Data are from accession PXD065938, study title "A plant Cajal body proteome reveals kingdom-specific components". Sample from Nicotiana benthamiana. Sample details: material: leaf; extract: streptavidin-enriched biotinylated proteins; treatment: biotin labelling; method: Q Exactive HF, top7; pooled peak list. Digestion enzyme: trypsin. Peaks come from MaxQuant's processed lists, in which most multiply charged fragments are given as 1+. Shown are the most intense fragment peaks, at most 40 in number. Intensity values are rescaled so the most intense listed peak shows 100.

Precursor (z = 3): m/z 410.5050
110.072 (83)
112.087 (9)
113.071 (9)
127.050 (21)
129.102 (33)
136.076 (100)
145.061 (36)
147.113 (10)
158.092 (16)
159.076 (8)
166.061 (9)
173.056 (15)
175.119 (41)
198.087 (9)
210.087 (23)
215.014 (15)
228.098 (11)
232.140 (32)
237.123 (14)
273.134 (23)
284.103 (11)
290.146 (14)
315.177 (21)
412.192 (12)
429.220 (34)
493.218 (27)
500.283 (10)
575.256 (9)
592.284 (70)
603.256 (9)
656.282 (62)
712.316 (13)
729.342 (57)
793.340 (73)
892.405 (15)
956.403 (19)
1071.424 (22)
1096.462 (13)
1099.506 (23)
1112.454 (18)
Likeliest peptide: DGTYHYNM(ox)GR (prob. 99%)
PTMs: oxidation on M8; Calculated monoisotopic mass: 1228.4931 Da; Mass error: +0.0 ppm; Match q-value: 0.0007; Order not fixed by the main ion series: D1-G2, N7-M8
Peak assignments: {"175.119": "y1", "232.140": "y2", "493.218": "y4", "656.282": "y5", "793.340": "y6", "956.403": "y7", "173.056": "b2", "158.092": "y1-NH3", "315.177": "y3-CH4SO", "429.220": "y4-CH4SO", "592.284": "y5-CH4SO", "729.342": "y6-CH4SO", "892.405": "y7-CH4SO", "1096.462": "y9-H2O", "145.061": "a2", "159.076": "int GT", "110.072": "immonium H", "112.087": "immonium R-NH3", "136.076": "immonium Y"}